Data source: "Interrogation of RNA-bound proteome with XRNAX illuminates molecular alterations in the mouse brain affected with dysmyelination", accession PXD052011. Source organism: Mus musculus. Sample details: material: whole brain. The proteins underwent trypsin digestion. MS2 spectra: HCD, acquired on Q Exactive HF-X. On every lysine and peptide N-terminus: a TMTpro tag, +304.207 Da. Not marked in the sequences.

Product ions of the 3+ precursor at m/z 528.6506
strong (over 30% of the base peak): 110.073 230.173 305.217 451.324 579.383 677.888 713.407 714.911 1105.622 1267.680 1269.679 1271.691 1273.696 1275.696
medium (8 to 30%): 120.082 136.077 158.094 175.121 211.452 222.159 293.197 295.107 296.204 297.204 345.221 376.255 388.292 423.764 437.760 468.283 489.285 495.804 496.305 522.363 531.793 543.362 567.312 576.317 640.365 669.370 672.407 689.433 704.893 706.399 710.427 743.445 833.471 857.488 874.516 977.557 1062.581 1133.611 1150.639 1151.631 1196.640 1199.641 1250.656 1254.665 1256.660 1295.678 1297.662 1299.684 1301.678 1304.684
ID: RVQ(+0.98)ANMGAK
Confidence: firm, 98%
Could also be: n/a
Modifications: deamidation on Q3 | Monoisotopic mass: 1582.9110 Da | Mass error: +11.9 ppm | Intensity explained: 28% | Bond coverage: 5 of 8 | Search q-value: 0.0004 | Taxon: Mus musculus | Measured neutral mass: 1582.930 Da | Order not shown by the fragments: R1-Q3, A4-N5
Fragment assignments:
451.324  y1 +K
522.363  y2 +A
579.383  y3 +G
710.427  y4 +M
689.433  b3 +RVQ(+0.98)
345.221  b3^2+
874.516  b5 +AN
437.760  b5^2+
1062.581  b7 +MG
531.793  b7^2+
1133.611  b8 +A
567.312  b8^2+
543.362  b2-NH3
672.407  b3-NH3
743.445  b4-NH3
857.488  b5-NH3
1105.622  a8
305.217  cleaved tag